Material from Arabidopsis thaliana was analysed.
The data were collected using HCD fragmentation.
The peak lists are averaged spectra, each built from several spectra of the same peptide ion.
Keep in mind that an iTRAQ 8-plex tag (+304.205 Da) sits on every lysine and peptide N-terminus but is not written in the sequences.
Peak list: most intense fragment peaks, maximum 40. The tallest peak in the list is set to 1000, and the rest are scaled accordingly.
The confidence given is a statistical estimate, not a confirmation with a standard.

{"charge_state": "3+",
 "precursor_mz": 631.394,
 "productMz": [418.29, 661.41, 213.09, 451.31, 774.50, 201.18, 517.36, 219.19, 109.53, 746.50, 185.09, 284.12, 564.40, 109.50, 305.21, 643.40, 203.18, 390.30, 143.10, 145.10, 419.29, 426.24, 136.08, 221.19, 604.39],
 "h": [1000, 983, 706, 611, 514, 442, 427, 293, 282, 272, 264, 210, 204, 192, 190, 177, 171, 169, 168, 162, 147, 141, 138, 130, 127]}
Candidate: LVSGLIPDAGTLK
Estimated probability: 99%
Theoretical neutral mass: 1891.1604 Da | Intensity explained: 74% | Backbone bonds with an ion: 7 of 12
Assignments:
mz,ion
185.09,int. PD-CO
213.09,int. PD
284.12,int. PDA
305.21,cleaved tag
390.30,a1
418.29,b1
419.29,b1 isotope
451.31,y1
517.36,b2
564.40,y2
604.39,b3
643.40,b4-H2O
661.41,b4
746.50,a5
774.50,b5